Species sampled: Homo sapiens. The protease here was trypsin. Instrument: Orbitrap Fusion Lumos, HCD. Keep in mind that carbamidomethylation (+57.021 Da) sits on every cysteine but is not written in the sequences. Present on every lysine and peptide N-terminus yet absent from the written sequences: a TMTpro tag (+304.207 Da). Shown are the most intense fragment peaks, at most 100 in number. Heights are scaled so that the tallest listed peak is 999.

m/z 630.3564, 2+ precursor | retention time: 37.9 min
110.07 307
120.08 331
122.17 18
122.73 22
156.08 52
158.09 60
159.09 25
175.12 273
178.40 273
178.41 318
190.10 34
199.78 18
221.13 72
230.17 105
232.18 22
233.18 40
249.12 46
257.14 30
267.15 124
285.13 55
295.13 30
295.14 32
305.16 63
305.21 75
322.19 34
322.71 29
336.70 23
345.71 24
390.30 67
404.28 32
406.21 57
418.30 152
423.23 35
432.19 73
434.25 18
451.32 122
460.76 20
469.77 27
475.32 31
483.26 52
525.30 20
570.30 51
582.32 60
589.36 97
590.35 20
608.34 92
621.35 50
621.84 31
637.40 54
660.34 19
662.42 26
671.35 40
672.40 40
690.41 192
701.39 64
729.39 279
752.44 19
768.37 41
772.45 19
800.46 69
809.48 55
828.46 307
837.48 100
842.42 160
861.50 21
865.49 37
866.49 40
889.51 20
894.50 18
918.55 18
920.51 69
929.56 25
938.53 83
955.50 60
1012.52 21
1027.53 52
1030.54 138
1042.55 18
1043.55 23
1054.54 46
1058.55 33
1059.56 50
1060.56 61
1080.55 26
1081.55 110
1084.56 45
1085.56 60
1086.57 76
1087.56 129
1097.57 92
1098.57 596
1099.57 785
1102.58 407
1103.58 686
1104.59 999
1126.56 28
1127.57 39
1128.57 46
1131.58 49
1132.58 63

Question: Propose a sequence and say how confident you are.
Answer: LGNTFTFR [99%]

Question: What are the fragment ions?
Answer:
mz,ion
175.12,y1 +R
322.19,y2 +F
423.23,y3 +T
570.30,y4 +F
671.35,y5 +T
842.42,y7 +GN
418.30,b1 +L
475.32,b2 +G
589.36,b3 +N
690.41,b4 +T
837.48,b5 +F
938.53,b6 +T
158.09,y1-NH3
305.16,y2-NH3
406.21,y3-NH3
768.37,y6-NH3
672.40,b4-H2O
920.51,b6-H2O
390.30,a1
662.42,a4
809.48,a5
621.35,p-H2O^2+
621.84,p-NH3^2+
120.08,F immonium
305.21,cleaved tag

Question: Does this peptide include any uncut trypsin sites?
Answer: No, none.

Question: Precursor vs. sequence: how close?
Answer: The computed m/z is 630.3570; the error is therefore -1.0 ppm.

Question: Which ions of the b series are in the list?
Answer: b1, b2, b3, b4, b5 and b6.

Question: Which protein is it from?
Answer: Kinesin-like protein KIF1A (KIF1A, Q12756), residues 996 to 1003.